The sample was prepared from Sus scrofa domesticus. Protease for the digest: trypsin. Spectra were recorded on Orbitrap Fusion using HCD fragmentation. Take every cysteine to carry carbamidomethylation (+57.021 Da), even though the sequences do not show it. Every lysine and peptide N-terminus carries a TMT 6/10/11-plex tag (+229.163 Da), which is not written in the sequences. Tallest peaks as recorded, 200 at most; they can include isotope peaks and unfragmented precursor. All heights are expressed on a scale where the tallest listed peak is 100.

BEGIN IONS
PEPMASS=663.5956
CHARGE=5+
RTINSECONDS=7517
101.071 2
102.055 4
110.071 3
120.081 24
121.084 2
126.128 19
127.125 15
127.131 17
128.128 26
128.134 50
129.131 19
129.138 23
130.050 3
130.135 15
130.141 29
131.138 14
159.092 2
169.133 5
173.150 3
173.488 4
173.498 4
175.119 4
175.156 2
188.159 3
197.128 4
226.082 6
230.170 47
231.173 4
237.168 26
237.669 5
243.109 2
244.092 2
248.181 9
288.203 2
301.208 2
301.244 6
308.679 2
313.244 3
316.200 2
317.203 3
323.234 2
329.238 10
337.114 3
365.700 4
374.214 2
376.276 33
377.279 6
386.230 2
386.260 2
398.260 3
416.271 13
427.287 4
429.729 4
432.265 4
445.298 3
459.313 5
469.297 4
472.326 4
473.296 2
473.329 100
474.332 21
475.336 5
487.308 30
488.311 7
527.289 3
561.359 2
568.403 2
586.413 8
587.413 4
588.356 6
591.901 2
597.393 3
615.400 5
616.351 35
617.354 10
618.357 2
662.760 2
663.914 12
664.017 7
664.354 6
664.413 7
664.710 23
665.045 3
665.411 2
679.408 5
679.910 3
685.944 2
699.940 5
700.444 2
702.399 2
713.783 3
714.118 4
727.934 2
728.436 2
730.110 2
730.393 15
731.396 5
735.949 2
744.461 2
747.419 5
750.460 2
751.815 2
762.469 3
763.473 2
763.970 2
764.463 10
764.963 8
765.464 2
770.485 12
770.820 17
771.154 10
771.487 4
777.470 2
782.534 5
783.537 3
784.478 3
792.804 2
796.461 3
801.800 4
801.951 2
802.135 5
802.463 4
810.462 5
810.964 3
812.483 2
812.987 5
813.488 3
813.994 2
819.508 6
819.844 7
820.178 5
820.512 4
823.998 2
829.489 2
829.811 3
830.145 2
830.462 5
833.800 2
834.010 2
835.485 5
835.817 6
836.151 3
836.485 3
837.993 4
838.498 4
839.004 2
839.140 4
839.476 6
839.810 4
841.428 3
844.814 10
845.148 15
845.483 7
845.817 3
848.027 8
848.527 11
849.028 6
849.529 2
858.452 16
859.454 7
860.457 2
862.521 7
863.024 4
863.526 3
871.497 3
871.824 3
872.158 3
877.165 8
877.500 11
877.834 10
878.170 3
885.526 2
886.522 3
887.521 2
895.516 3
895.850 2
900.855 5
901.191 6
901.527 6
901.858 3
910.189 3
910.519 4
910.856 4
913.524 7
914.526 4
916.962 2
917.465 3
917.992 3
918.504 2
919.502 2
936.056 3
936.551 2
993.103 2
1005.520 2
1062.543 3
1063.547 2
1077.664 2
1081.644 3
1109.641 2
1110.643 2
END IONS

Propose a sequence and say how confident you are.
VSAENQFGISKPLKSEEPVIPK - very strong

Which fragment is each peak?
473.329 y2; 128.134 reporter; 230.170 whole tag; 616.351 b4; 376.276 y1; 487.308 b3; 130.141 reporter; 237.168 y2++; 128.128 reporter; 120.081 Imm-F; 129.138 reporter; 474.332 y2 M+1; 129.131 reporter; 126.128 reporter; 770.820 y15+++ M+1; 127.131 reporter; 858.452 b6; 130.135 reporter; 845.148 b17+++ M+1; 127.125 reporter; 730.393 b5; 131.138 reporter; 416.271 b2; 770.485 y15+++; 877.500 b18+++ M+1; 848.527 y11++ M+1; 771.154 y15+++ M+2; 617.354 b4 M+1; 329.238 b1; 877.834 b18+++ M+2; 844.814 b17+++; 848.027 y11++; 877.165 b18+++; 586.413 y3; 819.844 y16+++ M+1; 845.483 b17+++ M+2; 913.524 int. PLKSEE; 488.311 b3 M+1; 859.454 b6 M+1; 226.082 int. EN-H2O; 849.028 y11++ M+2; 377.279 y1 M+1; 588.356 a4; 301.244 a1; 819.508 y16+++; 169.133 int. PV-CO; 731.396 b5 M+1; 459.313 a3; 810.462 b11++; 820.178 y16+++ M+2; 782.534 y5; 802.135 b16+++ M+1; 475.336 y2 M+2; 237.669 y2++ M+1; 830.462 a6; 615.400 int. GISK; 771.487 y15+++ M+3; 910.519 b19+++ M+1; 197.128 int. PV; 427.287 int. SK-H2O; 469.297 b3-H2O; 801.800 b16+++; 102.055 Imm-E; 714.118 y13+++ M+1; 910.856 b19+++ M+2; 802.463 b16+++ M+2; 914.526 int. PLKSEE M+1; 231.173 whole tag M+1; 820.512 y16+++ M+3; 587.413 y3 M+1; 1062.543 b8; 845.817 b17+++ M+3; 910.189 b19+++; 398.260 b2-H2O; 445.298 int. SK; 784.478 int. PLKSE; 841.428 b6-NH3; 810.964 b11++ M+1; 783.537 y5 M+1; 878.170 b18+++ M+3; 713.783 y13+++; 1109.641 y8-H2O; 1110.643 y8-H2O M+1; 849.529 y11++ M+3; 702.399 a5; 618.357 b4 M+2; 1005.520 b7; 801.951 b11-NH3++; 244.092 int. EN; 121.084 Imm-F M+1; 860.457 b6 M+2; 101.071 Imm-Q; 1063.547 b8 M+1; 243.109 int. NQ; 568.403 y3-H2O